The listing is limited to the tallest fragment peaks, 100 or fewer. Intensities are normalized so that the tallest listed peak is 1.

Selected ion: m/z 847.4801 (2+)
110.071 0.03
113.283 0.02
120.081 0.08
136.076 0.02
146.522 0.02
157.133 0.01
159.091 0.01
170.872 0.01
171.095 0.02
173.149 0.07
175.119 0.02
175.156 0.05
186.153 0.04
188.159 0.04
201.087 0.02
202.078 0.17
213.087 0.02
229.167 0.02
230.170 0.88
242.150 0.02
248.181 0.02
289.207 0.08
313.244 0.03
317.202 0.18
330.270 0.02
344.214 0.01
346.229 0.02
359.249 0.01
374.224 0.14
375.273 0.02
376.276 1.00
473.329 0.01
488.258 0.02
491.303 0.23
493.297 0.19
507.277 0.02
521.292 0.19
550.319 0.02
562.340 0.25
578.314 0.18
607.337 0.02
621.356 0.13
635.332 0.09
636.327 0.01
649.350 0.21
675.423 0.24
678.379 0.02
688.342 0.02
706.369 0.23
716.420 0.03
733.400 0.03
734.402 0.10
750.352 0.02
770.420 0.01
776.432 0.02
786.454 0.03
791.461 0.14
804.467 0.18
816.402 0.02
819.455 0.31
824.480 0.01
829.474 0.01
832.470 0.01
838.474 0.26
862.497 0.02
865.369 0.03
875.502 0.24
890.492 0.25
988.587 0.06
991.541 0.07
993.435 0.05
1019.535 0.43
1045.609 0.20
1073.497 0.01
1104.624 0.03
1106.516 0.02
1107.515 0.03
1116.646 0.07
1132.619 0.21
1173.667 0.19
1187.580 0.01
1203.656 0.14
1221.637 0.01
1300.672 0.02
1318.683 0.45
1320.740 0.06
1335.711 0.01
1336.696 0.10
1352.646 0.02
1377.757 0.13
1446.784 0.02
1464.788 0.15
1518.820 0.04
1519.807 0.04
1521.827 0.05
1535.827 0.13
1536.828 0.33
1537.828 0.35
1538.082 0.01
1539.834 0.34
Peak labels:
Imm-F 120.081
int AE 201.087
tag ion 230.170
int AGL 242.150
a_1 289.207
b_1 317.202
a_2 346.229
y_1-NH3 359.249
b_2 374.224
y_1 376.276
y_2 491.303
a_3 493.297
b_3 521.292
y_9-NH3++ 550.319
y_3 562.340
b_4 578.314
a_5 621.356
b_5 649.350
y_4 675.423
a_6 678.379
b_6 706.369
y_5-H2O 786.454
a_7 791.461
y_5 804.467
b_7 819.455
prec-H2O++ 838.474
a_8 862.497
y_6 875.502
b_8 890.492
y_7 988.587
a_9 991.541
b_9 1019.535
y_8 1045.609
a_10 1104.624
y_9 1116.646
b_10 1132.619
y_10 1173.667
b_11 1203.656
b_12-H2O 1300.672
b_12 1318.683
y_11 1320.740
y_12 1377.757
Peptide call: [TMT6plex]-SGFGAGLAELADK[TMT6plex]
ID confidence: 99%
Modifications: a TMT 6/10/11-plex tag on the N-terminus and a TMT 6/10/11-plex tag on K13 | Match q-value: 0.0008

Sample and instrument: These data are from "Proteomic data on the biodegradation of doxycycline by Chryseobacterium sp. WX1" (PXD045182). The sample analysed here came from Chryseobacterium sp. P567. Sample details: strain: WX1; material: cells; time: 24 h; medium: doxycycline degradation medium. The proteins had been digested by trypsin. Acquisition details: instrument Orbitrap Exploris 480, fragmentation HCD.